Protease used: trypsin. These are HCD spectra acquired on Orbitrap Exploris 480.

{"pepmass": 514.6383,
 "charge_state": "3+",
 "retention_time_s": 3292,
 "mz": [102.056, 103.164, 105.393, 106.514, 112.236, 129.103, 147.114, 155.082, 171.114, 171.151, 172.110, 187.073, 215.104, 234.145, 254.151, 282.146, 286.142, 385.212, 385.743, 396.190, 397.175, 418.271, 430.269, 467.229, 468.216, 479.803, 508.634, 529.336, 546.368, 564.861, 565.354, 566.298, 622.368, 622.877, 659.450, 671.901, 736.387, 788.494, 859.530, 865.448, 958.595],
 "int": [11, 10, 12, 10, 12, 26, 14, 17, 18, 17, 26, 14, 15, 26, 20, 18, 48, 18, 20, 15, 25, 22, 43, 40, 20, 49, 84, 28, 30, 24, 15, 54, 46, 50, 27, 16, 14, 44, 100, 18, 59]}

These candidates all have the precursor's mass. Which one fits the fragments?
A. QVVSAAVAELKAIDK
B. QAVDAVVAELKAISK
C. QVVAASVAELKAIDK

It's B: QAVDAVVAELKAISK.

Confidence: very strong
Assigned peaks:
147.114 y1
234.145 y2
418.271 y4
546.368 y5
659.450 y6
788.494 y7
859.530 y8
430.269 y8^2
958.595 y9
479.803 y9^2
529.336 y10^2
564.861 y11^2
622.368 y12^2
671.901 y13^2
129.103 y1-H2O
385.743 y7-H2O^2
282.146 b3-NH3
396.190 b4-H2O
397.175 b4-NH3
467.229 b5-H2O
468.216 b5-NH3
566.298 b6-H2O
736.387 b8-H2O
865.448 b9-H2O
172.110 a2
508.634 prec-H2O^3
171.114 internal AV
187.073 internal DA
215.104 internal VD
286.142 internal AVD
385.212 internal VDAV
102.056 immonium E